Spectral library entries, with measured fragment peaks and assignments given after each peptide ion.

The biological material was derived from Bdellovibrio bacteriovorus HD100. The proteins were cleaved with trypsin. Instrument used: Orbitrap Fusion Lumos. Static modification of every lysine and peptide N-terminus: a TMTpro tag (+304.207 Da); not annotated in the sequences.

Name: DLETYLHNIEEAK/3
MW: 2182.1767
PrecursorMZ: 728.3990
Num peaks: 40
110.071 59 immonium H
136.075 23 immonium Y
226.822 23
230.170 7
252.108 18 int HN
365.192 11 int LHN
373.205 7
420.241 17 b1
451.319 34 y1
454.737 12
522.356 40 y2
533.323 10 b2
572.817 22 y7^2+
574.815 10
588.813 50 b7^2+
631.838 12
633.388 7 y3-H2O
645.835 73 b8^2+
651.398 38 y3
662.366 24 b3
688.380 7
702.376 13 b9^2+
722.723 11 parent-NH3^3+
745.403 23 b4-H2O
762.426 13 y4-H2O
763.414 50 b4
766.896 12 b10^2+
780.440 62 y4
831.419 11 b11^2+
882.451 6
893.524 35 y5
898.483 16 a5
908.466 20 b5-H2O
926.477 81 b5
1007.567 35 y6
1011.549 11
1012.026 14
1013.531 9
1039.560 100 b6
1144.627 15 y7
Confidence: 99%

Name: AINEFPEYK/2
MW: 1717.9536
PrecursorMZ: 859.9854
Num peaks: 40
226.816 16
226.833 6
230.170 10
232.176 4
233.179 7
305.214 13 whole tag
348.257 11 a1
376.251 43 b1
451.320 25 y1
461.341 6 a2
489.336 26 b2
603.378 19 b3
614.383 24 y2
679.343 5
680.344 8
683.350 4
704.426 12 a4
732.421 56 b4
743.426 4 y3
804.458 3
840.478 100 y4
850.975 5 parent-H2O^2+
851.487 24
862.463 4 b5-NH3
879.489 53 b5
987.547 28 y5
1098.577 3 y6-H2O
1105.585 11 b7
1116.588 7 y6
1230.630 10 y7
1240.648 3 a8
1268.648 8 b8
1343.719 8 y8
1414.752 4
1540.811 3
1546.821 4
1557.827 22
1558.824 36
1561.835 22
1563.841 25
Confidence: 99%

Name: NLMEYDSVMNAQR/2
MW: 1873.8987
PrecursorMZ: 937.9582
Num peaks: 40
226.812 14
226.828 29
230.169 8
305.214 12 whole tag
374.213 9 y3
418.297 8
419.257 39 b1
471.229 9 y4-NH3
488.254 8 y4
504.348 15 a2
532.341 29 b2
619.292 7 y5
663.382 18 b3
718.361 7 y6
792.426 26 b4
805.397 100 y7
825.429 6
905.933 6
920.421 10 y8
928.951 9 parent-H2O^2+
929.442 36 parent-NH3^2+
1070.512 23 b6
1083.493 25 y9
1139.529 9 b7-H2O
1157.541 8 b7
1212.528 21 y10
1343.572 28 y11
1387.655 7 b9
1456.654 13 y12
1457.696 16
1570.686 9
1642.717 7
1645.731 10
1696.736 13
1700.741 10
1702.755 11
1713.765 66
1714.767 94
1717.775 90
1719.783 59
Confidence: 99%